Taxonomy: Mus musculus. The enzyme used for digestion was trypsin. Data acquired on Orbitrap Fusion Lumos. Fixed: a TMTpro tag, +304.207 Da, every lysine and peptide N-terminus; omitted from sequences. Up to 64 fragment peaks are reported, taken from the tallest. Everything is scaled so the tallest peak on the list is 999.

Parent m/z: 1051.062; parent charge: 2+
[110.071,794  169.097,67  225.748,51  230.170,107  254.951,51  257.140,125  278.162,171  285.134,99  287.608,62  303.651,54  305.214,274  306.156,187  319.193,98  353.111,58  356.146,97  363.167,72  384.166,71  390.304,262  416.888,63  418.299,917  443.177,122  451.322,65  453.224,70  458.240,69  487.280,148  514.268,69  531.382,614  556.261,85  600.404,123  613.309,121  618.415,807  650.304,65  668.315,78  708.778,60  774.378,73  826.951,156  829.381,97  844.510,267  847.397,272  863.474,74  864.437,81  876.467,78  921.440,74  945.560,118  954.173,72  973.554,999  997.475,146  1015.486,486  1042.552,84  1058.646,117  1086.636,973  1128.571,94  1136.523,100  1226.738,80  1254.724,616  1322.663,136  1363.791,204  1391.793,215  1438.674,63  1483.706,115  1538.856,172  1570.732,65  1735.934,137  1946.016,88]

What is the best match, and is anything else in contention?
LISPEELPAHFGGTLTD
Confidence: 0.99
Close rivals: -

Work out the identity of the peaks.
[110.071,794[imm. H]  169.097,67[internal PA]  225.748,51[n/a]  230.170,107[n/a]  254.951,51[n/a]  257.140,125[internal HF-28]  278.162,171[n/a]  285.134,99[internal HF]  287.608,62[n/a]  303.651,54[n/a]  305.214,274[tag ion]  306.156,187[internal PAH]  319.193,98[n/a]  353.111,58[n/a]  356.146,97[internal PEE]  363.167,72[internal FGGT]  384.166,71[n/a]  390.304,262[a1]  416.888,63[n/a]  418.299,917[b1]  443.177,122[internal SPEE]  451.322,65[n/a]  453.224,70[internal PAHF]  458.240,69[n/a]  487.280,148[n/a]  514.268,69[n/a]  531.382,614[b2]  556.261,85[n/a]  600.404,123[b3-18]  613.309,121[n/a]  618.415,807[b3]  650.304,65[n/a]  668.315,78[n/a]  708.778,60[n/a]  774.378,73[n/a]  826.951,156[b13^2]  829.381,97[y8-18]  844.510,267[b5]  847.397,272[y8]  863.474,74[n/a]  864.437,81[n/a]  876.467,78[n/a]  921.440,74[n/a]  945.560,118[a6]  954.173,72[n/a]  973.554,999[b6]  997.475,146[y10-18]  1015.486,486[y10]  1042.552,84[parent-17^2]  1058.646,117[a7]  1086.636,973[b7]  1128.571,94[y11]  1136.523,100[n/a]  1226.738,80[a9]  1254.724,616[b9]  1322.663,136[n/a]  1363.791,204[a10]  1391.793,215[b10]  1438.674,63[n/a]  1483.706,115[y14]  1538.856,172[b11]  1570.732,65[y15]  1735.934,137[b14-18]  1946.016,88[n/a]]

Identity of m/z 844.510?
m/z 844.510: b5, the first 5 residues (LISPE), charge 1+.

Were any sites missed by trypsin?
No, none.

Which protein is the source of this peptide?
SEC14-like 3 (S. cerevisiae) (Sec14l3, Q5SQ27), residues 232 to 248.